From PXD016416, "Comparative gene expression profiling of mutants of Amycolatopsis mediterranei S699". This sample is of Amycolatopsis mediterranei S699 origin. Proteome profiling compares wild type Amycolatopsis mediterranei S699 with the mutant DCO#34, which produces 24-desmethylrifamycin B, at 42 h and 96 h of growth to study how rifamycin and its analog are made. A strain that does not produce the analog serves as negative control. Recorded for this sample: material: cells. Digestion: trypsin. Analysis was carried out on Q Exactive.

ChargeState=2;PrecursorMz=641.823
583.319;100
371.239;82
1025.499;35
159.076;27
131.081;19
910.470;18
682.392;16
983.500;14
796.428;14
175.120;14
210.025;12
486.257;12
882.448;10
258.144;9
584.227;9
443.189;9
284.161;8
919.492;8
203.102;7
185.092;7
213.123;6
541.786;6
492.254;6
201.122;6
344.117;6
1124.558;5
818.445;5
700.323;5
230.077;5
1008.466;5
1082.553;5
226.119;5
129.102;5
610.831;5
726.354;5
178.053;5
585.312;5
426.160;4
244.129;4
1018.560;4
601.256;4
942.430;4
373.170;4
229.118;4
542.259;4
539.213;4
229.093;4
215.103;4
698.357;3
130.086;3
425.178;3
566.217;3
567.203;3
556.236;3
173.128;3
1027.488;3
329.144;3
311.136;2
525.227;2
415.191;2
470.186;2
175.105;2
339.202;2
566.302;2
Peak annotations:
175.120 y1
371.239 y3
583.319 y5
682.392 y6
796.428 y7
910.470 y8
1025.499 y9
1124.558 y10
159.076 b2
258.144 b3
373.170 b4
601.256 b6
700.323 b7
1008.466 y9-NH3
470.186 b5-NH3
584.227 b6-NH3
131.081 a2
215.103 internal-VD
229.093 internal-NN
230.077 internal-DN
329.144 internal-VDN
344.117 internal-DNN
443.189 internal-VDNN
Peptide call: SAVDNNVPDPVR - confident
Modifications: none
Theoretical neutral mass: 1281.6313 Da
Source protein: Elongation factor Tu (tuf, A0A9R0NR97)
Protein positions: 196-207
Taxon: Amycolatopsis mediterranei
Termini: one end was not made by the enzyme
Order not fixed by the main ion series: S1-A2, P8-D9, P10-V11